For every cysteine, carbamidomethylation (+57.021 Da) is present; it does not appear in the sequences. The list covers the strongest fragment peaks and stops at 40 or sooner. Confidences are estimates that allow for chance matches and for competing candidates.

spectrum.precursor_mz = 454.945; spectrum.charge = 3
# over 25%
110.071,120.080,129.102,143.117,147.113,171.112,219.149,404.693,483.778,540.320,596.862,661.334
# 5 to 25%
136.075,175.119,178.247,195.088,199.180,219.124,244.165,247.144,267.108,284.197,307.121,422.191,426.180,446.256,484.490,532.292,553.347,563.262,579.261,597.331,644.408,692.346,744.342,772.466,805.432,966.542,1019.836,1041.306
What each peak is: 147.113 [y1 +K], 644.408 [y6], 772.466 [y7 +Q], 966.542 [y9 +GH], 483.778 [y9++], 540.320 [y10++ +I], 596.862 [y11++ +I], 171.112 [b2 +GI], 284.197 [b3 +I], 129.102 [y1-H2O], 143.117 [a2], 195.088 [internal GH], 110.071 [Imm-H]
Best match: GIIIGHQGQALKK
Confidence: 99%
Modified residues: none
Monoisotopic mass: 1361.8143 Da
Matched intensity: 51%
Bond coverage: 6 of 12
Protein: GTPase Era (era, A0A2D3LJE4)
Protein's organism: Prevotella intermedia
Measured neutral mass: 1361.813 Da
Order not fixed by the main ion series: G1-I2, G5-H6, G8-K12

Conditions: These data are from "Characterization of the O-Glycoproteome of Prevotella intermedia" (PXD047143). Sample source (organism): Prevotella intermedia ATCC 25611 = DSM 20706. The enzyme used for digestion was trypsin. Spectra were acquired on Orbitrap Fusion Lumos.